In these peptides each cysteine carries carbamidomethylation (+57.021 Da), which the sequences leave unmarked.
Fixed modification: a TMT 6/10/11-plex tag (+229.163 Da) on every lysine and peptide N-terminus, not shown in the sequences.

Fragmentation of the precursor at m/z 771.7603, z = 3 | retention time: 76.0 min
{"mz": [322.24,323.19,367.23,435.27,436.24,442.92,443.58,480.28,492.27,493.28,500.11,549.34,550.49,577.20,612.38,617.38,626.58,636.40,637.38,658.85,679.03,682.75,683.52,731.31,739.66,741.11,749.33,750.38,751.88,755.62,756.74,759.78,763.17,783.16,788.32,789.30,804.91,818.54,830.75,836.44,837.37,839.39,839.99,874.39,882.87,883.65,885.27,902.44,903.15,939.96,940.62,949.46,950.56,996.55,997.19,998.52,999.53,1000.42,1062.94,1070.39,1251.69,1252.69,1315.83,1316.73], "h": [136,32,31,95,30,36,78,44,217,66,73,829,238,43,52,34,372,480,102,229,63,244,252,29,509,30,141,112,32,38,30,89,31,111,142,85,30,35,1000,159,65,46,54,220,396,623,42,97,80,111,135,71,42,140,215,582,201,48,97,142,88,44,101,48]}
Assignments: 830.75 b14-H2O++, 549.34 y5, 998.52 b7, 739.66 b12++, 636.40 y6, 882.87 b15++, 626.58 b10++, 682.75 b11++, 550.49 y5 iso1, 658.85 y13++, 492.27 y4, 999.53 b7 iso1, 836.44 y8, 1070.39 b19++, 788.32 b5, 749.33 y7, 996.55 b18++, 322.24 y2, 783.16 b13++, 939.96 b17++, 637.38 y6 iso1, 1315.83 y13, 902.44 b16-H2O++, 435.27 y3, 1251.69 b10, 789.30 b5 iso1, 949.46 y9, 493.28 y4 iso1, 837.37 y8 iso1, 1316.73 y13 iso1, 839.39 b14++, 1252.69 b10 iso1, 950.56 y9 iso1, 617.38 b10-H2O++, 436.24 y3 iso1
Candidate: AEDDQPLPGVLLSLSGGLFR
Assignment confidence: 99%
Other possibilities: none in contention
Modified residues: only the fixed ones; Elemental formula: C101[13C]4H170N25[15N]O32; Calculated mass: 2312.2579 Da; Matched intensity: 73%; Bond coverage: 12 of 19; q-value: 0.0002; Order not shown by the fragments: A1-Q5, P6-L7, P8-V10

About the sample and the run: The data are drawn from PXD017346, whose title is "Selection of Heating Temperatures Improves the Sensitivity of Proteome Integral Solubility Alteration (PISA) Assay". The sample derives from Homo sapiens. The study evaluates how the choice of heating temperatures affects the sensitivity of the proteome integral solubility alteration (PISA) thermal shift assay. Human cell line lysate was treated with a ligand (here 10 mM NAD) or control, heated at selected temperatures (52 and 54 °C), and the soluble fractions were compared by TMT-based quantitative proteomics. Conditions of this sample: material: cell line lysate. The peptides result from digestion with trypsin. How were the spectra acquired? On Orbitrap Fusion, using CID. Fragment masses are of low resolution, good to about 0.5 m/z.